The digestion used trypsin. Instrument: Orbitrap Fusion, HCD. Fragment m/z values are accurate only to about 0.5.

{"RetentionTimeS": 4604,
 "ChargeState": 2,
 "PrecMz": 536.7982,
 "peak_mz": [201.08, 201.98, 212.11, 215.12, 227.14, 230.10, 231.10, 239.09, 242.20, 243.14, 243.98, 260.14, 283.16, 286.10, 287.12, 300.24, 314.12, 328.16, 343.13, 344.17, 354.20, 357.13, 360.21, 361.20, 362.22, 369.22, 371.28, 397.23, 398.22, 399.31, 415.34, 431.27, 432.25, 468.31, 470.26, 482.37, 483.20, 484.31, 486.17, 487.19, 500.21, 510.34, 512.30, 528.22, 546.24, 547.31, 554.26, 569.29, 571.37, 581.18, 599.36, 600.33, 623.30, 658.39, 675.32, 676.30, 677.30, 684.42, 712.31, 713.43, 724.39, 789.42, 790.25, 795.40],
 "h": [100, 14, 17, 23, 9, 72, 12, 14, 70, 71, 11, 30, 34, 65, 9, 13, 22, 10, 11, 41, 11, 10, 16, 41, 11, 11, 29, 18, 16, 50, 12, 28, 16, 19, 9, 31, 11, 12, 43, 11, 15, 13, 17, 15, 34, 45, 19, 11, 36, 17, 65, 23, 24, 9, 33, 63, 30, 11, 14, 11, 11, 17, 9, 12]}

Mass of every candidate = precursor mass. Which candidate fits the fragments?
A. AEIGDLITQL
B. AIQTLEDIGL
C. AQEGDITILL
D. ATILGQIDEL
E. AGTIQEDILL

It is A, AEIGDLITQL.

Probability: 99%
Peaks accounted for: y2 at 260.14 | y3 at 361.20 | b2 at 201.08 | b3 at 314.12 | b4 at 371.28 | b5 at 486.17 | b6 at 599.36 | b7 at 712.31 | y2-H2O at 242.20 | b8-H2O at 795.40 | a3 at 286.10 | y6-H2O or a7 at 684.42 | y3 M+1 at 362.22 | b5 M+1 at 487.19 | b6 M+1 at 600.33